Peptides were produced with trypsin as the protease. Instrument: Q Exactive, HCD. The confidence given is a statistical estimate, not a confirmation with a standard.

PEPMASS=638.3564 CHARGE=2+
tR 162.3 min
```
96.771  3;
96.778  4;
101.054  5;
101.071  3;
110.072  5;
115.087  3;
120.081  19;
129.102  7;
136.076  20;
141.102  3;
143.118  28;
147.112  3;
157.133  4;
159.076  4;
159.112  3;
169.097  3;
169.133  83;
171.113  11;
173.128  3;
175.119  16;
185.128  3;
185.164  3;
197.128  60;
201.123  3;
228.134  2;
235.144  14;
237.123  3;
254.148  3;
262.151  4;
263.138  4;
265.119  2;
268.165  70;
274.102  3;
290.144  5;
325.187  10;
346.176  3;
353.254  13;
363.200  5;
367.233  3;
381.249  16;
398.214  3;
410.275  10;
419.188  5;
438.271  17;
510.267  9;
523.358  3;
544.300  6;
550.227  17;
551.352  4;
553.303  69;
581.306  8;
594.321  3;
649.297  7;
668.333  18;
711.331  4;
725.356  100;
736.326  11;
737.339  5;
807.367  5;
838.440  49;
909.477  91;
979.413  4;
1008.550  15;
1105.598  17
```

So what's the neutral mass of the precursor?
Taking the proton mass 1.00728 off the m/z and then multiplying by 2 gives 1274.698 Da.

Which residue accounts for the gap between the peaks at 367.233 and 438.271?
It works out to 71.038, which fits alanine (A) (residue mass 71.037).

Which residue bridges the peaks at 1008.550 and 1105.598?
A gap of 97.048 fits proline (P), residue mass 97.053.

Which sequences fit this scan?
#1 GIPVALGSAFTSR, 0.99

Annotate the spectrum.
120.081 immonium F, 143.118 a2, 157.133 internal AL-CO, 159.076 internal SA, 169.133 internal PV-CO, 171.113 b2, 175.119 y1, 185.128 internal AL, 197.128 internal PV, 262.151 y2, 268.165 b3, 346.176 y3-NH3, 363.200 y3, 367.233 b4, 381.249 internal IPVA, 410.275 a5, 438.271 b5, 510.267 y4, 523.358 a6, 544.300 y11-H2O^2+, 551.352 b6, 553.303 y11^2+, 581.306 y5, 668.333 y6, 725.356 y7, 838.440 y8, 909.477 y9, 1008.550 y10, 1105.598 y11

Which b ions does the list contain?
b2, b3, b4, b5 and b6.

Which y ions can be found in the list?
y1, y2, y3, y4, y5, y6, y7, y8, y9, y10 and y11.

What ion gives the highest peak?
The annotation at m/z 725.356 is y7, which stands for the last 7 residues (GSAFTSR), charge 1+.

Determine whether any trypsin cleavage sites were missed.
No missed cleavages.